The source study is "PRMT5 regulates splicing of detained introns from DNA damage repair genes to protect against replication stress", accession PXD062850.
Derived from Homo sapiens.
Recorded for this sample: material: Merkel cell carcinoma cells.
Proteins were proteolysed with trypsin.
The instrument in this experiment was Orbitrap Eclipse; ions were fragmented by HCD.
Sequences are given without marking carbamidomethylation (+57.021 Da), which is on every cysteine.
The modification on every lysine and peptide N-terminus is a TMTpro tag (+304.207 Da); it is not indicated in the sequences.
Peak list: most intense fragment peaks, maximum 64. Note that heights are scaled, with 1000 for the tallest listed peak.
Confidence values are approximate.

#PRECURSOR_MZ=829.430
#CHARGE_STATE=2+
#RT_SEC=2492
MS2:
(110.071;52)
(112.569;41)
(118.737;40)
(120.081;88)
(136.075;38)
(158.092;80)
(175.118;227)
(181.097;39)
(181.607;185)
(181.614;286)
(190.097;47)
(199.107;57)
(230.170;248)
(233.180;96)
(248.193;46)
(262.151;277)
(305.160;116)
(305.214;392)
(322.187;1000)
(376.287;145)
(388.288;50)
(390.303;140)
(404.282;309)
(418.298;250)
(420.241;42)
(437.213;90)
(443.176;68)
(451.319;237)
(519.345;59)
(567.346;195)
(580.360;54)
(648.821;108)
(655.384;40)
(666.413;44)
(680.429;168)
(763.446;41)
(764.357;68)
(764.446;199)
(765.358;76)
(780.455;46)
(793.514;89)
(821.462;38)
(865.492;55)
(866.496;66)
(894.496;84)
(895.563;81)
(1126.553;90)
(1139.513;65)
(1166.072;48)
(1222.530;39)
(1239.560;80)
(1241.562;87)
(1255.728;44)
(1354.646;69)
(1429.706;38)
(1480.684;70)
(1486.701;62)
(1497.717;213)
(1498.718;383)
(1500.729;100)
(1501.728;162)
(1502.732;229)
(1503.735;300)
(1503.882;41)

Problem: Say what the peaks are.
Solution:
175.118: y1
322.187: y2
437.213: y3
764.357: y6
1139.513: y9
418.298: b1
519.345: b2
666.413: b3
780.455: b4
894.496: b5
158.092: y1-NH3
305.160: y2-NH3
390.303: a1
443.176: internal PTED
120.081: imm(F)
305.214: tag ion

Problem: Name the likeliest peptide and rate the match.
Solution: LTFNNPTEDFR
Match probability: 99%

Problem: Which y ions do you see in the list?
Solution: y1, y2, y3, y6 and y9.